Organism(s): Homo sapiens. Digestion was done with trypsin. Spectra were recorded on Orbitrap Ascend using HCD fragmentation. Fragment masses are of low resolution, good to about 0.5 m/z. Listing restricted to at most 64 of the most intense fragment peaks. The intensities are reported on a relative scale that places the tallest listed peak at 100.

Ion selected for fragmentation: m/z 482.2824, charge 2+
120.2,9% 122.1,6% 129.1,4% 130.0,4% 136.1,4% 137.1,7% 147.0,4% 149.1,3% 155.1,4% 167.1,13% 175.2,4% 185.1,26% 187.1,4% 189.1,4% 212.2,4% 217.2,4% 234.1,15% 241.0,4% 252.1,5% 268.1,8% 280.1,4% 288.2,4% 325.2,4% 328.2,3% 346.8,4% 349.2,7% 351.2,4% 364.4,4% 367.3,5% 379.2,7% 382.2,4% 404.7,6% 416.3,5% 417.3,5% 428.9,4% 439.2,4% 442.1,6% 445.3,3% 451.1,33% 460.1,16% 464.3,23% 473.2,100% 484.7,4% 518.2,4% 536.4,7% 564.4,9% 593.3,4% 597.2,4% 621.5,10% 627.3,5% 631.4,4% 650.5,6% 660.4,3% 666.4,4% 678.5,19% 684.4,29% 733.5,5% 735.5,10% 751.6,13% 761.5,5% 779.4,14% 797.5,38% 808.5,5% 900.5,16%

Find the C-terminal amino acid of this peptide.
Residue: arginine (R).

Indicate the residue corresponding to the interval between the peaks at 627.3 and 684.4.
Spacing 57.1 -> glycine (G), residue mass 57.0.

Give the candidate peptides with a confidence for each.
1) R[Label:13C(6)15N(4)]LGGGLGGTR[Label:13C(6)15N(4)] (99%)

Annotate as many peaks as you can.
167.1 (y1-H2O); 185.1 (y1); 268.1 (y2-H2O); 280.1 (b2); 325.2 (y3-H2O); 382.2 (y4-H2O); 451.1 (b5); 473.2 (parent-H2O^2); 536.4 (a6); 564.4 (b6); 621.5 (b7); 627.3 (y7); 660.4 (b8-H2O); 666.4 (y8-H2O); 678.5 (b8); 684.4 (y8); 761.5 (b9-H2O); 779.4 (b9); 797.5 (y9)

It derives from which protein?
U1 small nuclear ribonucleoprotein 70 kDa (SNRNP70, P08621), residues 191 to 200.

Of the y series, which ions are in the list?
y1, y7, y8 and y9.

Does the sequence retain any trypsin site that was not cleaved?
No missed sites.

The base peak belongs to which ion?
You are looking at parent-H2O^2 at m/z 473.2, which corresponds to the whole peptide after loss of water.